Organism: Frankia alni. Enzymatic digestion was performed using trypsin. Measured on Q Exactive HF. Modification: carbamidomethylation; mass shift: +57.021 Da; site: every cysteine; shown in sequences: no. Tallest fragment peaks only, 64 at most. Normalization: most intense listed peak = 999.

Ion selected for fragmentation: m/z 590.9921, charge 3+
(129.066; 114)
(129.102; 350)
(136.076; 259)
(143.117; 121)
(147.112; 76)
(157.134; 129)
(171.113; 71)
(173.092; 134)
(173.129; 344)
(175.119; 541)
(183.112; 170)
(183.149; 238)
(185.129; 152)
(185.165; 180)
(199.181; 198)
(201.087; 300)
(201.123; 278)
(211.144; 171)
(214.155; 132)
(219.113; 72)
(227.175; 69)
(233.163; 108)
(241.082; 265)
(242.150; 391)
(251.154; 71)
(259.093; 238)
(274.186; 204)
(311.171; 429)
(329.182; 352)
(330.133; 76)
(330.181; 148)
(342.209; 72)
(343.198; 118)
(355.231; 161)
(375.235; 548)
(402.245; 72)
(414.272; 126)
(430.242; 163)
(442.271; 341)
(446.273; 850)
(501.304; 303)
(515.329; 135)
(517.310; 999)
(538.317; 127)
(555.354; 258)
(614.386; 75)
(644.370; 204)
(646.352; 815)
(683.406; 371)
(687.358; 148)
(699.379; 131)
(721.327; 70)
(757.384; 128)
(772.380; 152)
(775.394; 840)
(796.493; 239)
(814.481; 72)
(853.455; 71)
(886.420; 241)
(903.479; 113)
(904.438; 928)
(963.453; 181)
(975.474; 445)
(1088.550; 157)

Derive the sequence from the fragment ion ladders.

With m/z 590.9921 and charge 3+, the precursor has a neutral mass of 1769.954 Da.

Stepping through the y ions from the C-terminus, beginning from water plus a proton (19.018):
y1 175.119: +156.101 = R
y2 274.186: +99.067 = V
y3 375.235: +101.049 = T
y4 446.273: +71.038 = A
y5 517.310: +71.037 = A
y6 646.352: +129.042 = E
y7 775.394: +129.042 = E
y8 904.438: +129.044 = E
y9 975.474: +71.036 = A
y10 1088.550: +113.076 = L/I
Whole peptide (MH+) minus the last y ion: 682.41 = a gap that this step does not resolve

b series, read from the N-terminus, beginning at a proton (1.007):
b2 201.123: +200.116 = a gap consistent with L/I + S, or T + V
b3 329.182: +128.059 = Q
b4 442.271: +113.089 = L/I
b5 555.354: +113.083 = L/I
b6 683.406: +128.052 = Q
b7 796.493: +113.087 = L/I

That gives {200.116}QLLQLAEEEAATVR; these steps do not settle the rest. Any L could be I.

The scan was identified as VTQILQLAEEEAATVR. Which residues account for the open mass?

The gap of 200.116 is VT, calculated 200.116.
Calculated mass 1769.952 Da; observed 1769.954 Da.

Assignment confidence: 0.99
Peak annotations: 517.31 (y_5) | 904.44 (y_8) | 446.27 (y_4) | 775.39 (y_7) | 646.35 (y_6) | 375.24 (y_3) | 175.12 (y_1) | 975.47 (y_9) | 311.17 (b_3-18) | 242.15 (QI internal) | 683.41 (b_6) | 329.18 (b_3) | 173.13 (a_2) | 442.27 (b_4) | 201.09 (AE internal) | 201.12 (b_2) | 241.08 (EE-18 internal) | 555.35 (b_5) | 886.42 (y_8-18) | 796.49 (b_7) | 259.09 (EE internal) | 274.19 (y_2) | 199.18 (IL-28 internal) | 183.11 (b_2-18) | 355.23 (QIL internal) | 1088.55 (y_10) | 185.13 (LA internal) | 173.09 (AT internal) | 214.16 (QI-28 internal) | 157.13 (LA-28 internal) | 757.38 (y_7-18) | 414.27 (a_4) | 343.20 (TQI internal) | 227.18 (IL internal)